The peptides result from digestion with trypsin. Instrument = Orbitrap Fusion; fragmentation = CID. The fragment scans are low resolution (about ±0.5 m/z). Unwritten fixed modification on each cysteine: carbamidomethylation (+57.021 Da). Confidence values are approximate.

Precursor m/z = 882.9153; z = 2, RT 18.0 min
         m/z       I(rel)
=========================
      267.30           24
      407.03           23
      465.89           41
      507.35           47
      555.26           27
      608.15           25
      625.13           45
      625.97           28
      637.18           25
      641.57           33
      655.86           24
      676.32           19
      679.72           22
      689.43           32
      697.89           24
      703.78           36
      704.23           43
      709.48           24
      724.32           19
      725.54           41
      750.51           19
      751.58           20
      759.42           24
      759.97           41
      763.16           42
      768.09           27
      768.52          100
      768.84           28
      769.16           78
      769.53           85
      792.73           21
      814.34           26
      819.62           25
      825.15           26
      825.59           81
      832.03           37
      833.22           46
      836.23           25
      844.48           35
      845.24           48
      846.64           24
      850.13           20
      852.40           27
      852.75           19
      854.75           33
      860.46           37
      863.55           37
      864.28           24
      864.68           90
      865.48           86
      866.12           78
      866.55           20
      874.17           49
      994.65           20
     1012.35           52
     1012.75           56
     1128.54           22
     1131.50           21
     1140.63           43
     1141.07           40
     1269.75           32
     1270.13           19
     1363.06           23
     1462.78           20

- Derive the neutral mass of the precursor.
  1763.816 Da, which is the difference m/z − 1.00728 multiplied by 2.

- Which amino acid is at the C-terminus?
  The residue is arginine (R).

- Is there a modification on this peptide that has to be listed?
  None to report.

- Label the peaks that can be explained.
  725.54 y7; 1012.75 y10; 1140.63 y11; 1269.75 y12; 704.23 y13²⁺; 768.52 y14²⁺; 625.13 b5; 1462.78 b13; 608.15 b5-NH3; 864.28 b7-H2O; 874.17 precursor-H2O²⁺

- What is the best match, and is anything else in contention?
  1. TQEHEKESASTYAAGR: 0.99

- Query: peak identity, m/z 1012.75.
  The annotation at m/z 1012.75 is y10, which stands for the last 10 residues (ESASTYAAGR), charge 1+.

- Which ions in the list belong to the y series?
  y7, y10, y11, y12, y13 and y14.

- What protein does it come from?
  Protein RRC1 (RRC1, Q9C5J3), residues 412 to 427; the same sequence is also encoded elsewhere (other genes: 1).